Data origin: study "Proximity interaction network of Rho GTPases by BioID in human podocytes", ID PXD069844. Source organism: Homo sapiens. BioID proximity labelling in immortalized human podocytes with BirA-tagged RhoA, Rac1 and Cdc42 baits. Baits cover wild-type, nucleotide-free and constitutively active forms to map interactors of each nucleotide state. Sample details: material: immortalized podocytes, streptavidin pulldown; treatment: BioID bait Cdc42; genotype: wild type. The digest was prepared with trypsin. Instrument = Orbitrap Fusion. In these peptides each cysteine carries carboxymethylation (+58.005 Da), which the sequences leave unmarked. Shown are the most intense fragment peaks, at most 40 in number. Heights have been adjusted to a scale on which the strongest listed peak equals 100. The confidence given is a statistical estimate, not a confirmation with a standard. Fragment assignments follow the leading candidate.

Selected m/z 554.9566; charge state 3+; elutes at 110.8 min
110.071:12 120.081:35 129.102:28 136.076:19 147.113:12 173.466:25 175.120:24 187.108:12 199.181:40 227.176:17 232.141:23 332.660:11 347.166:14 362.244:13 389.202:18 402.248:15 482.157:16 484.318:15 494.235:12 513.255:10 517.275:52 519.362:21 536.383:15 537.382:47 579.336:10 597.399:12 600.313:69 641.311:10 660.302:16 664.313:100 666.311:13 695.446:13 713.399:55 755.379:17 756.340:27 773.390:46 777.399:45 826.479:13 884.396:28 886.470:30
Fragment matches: 175.120 = y1; 332.660 = y5^2; 389.202 = y6^2; 402.248 = y3; 484.318 = internal KLEL; 513.255 = b4-H2O; 517.275 = y4; 600.313 = y5-CH4SO; 660.302 = b5; 664.313 = y5; 713.399 = y6-CH4SO; 755.379 = b6-H2O; 773.390 = b6; 777.399 = y6; 826.479 = y7-CH4SO; 886.470 = b7
Peptide: CQKLELLLM[Oxidation]DNLR 99%
Modified residues: oxidation on M9 | Calculated monoisotopic mass: 1661.8481 Da | Precursor error: -0.1 ppm | Intensity explained: 53% | Species: Homo sapiens